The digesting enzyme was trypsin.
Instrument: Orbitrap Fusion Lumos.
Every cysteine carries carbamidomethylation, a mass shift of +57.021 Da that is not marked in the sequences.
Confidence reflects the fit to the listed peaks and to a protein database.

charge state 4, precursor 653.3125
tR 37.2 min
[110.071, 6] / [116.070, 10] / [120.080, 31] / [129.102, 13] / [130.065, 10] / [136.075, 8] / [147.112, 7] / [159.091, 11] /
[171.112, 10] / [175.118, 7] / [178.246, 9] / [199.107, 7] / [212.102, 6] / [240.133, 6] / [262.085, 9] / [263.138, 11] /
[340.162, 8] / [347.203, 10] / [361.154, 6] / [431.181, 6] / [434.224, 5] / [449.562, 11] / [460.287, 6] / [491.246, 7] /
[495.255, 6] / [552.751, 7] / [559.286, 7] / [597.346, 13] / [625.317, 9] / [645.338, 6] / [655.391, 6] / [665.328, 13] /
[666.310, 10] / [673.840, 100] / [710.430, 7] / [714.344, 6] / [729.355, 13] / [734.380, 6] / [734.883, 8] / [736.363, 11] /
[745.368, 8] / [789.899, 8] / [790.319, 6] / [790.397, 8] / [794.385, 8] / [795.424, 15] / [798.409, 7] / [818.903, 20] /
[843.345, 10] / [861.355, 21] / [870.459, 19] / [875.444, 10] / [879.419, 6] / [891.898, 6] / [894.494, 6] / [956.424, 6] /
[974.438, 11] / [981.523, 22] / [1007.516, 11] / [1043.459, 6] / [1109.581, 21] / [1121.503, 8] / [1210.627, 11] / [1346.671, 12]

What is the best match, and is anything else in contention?
EKGECWAIFE[+14.0157]PNQHCIHITAR (90%)

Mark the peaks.
m/z 110.071: immonium H
m/z 120.080: immonium F
m/z 159.091: immonium W
m/z 175.118: y1
m/z 212.102: internal PN
m/z 240.133: b2-H2O
m/z 340.162: internal PNQ
m/z 347.203: y3
m/z 431.181: b7++
m/z 449.562: y11+++
m/z 460.287: y4
m/z 495.255: y8-H2O++
m/z 559.286: y9-H2O++
m/z 597.346: y5
m/z 625.317: y10++
m/z 665.328: y11-NH3++
m/z 673.840: y11++
m/z 710.430: y6
m/z 736.363: y12-H2O++
m/z 745.368: y12++
m/z 790.319: b6
m/z 818.903: y13++
m/z 843.345: b7-H2O
m/z 861.355: b7
m/z 870.459: y7
m/z 875.444: y14++
m/z 956.424: b8-H2O
m/z 974.438: b8
m/z 1007.516: y8
m/z 1121.503: b9
m/z 1346.671: y11